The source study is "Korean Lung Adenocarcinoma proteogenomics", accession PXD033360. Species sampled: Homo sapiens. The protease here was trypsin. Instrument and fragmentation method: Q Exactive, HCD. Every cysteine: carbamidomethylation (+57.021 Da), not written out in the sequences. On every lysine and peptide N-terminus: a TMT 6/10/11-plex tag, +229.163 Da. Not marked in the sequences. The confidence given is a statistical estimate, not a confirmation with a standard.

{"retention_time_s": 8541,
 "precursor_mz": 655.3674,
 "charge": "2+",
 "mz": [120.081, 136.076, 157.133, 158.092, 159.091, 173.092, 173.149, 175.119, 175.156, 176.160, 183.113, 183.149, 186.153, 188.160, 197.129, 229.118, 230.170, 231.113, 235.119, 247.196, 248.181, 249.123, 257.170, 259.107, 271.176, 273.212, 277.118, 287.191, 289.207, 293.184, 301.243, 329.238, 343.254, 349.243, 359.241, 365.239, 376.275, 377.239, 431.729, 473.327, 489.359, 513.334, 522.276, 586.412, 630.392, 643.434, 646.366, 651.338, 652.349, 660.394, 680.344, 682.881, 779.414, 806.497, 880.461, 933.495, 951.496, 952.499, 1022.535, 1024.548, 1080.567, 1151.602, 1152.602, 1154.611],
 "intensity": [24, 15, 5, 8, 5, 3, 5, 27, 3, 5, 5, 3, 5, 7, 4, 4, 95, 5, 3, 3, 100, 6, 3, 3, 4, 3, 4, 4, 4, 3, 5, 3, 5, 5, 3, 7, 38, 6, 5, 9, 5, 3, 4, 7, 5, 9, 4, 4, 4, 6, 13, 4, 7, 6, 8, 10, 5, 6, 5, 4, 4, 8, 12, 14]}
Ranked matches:
- FSSEVTAALR	99%
Formula: C55[13C]4H97N14[15N]O18 | Theoretical neutral mass: 1308.7241 Da | Source protein: Elongation factor 2 (EEF2, P13639) | Residues: 111-120 | Taxon: Homo sapiens | Cleavage: one end was not made by the enzyme | Residues whose order the peaks leave open: S2-E4
Peak assignments:
ion	m/z
y1 +R	175.12
y3 +AL	359.24
y6 +VTA	630.39
y9 +SSE	933.50
b1 +F	377.24
b4 +SSE	680.34
b5 +V	779.41
b6 +T	880.46
b7 +A	951.50
b8 +A	1022.54
y1-NH3	158.09
y2-NH3	271.18
a1	349.24
a4	652.35
parent-H2O++	646.37
Imm-F	120.08
cleaved tag	230.17